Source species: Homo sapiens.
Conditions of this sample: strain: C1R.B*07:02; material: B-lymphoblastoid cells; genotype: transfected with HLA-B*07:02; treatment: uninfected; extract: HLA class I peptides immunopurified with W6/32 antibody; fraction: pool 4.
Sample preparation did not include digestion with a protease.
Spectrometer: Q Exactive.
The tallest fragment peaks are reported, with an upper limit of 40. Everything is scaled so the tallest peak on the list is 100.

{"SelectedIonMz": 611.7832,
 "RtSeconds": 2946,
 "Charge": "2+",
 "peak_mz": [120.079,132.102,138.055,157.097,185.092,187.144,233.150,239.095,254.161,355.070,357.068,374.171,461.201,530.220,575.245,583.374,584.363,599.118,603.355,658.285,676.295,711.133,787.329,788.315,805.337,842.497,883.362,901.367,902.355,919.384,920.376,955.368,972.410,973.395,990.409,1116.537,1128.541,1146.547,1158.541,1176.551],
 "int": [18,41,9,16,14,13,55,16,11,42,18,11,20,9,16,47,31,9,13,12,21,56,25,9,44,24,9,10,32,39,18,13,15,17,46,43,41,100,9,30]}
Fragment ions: 132.102 is y1 +I; 233.150 is y2 +T; 185.092 is b2 +SP; 461.201 is b4 +FE; 575.245 is b5 +N; 676.295 is b6 +T; 805.337 is b7 +E; 919.384 is b8 +N; 990.409 is b9 +A; 658.285 is b6-H2O; 787.329 is b7-H2O; 788.315 is b7-NH3; 901.367 is b8-H2O; 902.355 is b8-NH3; 972.410 is b9-H2O; 973.395 is b9-NH3; 157.097 is a2; 374.171 is PFE internal; 120.079 is Imm-F
Sequence: SPFENTENATI (98%)
Molecular formula: C52H79N13O21
Monoisotopic mass: 1221.5513 Da
Error: +0.4 ppm
Backbone bonds with an ion: 8 of 10
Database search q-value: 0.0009
Source protein: Serine/threonine-protein phosphatase 6 regulatory subunit 3 (PPP6R3, Q5H9R7)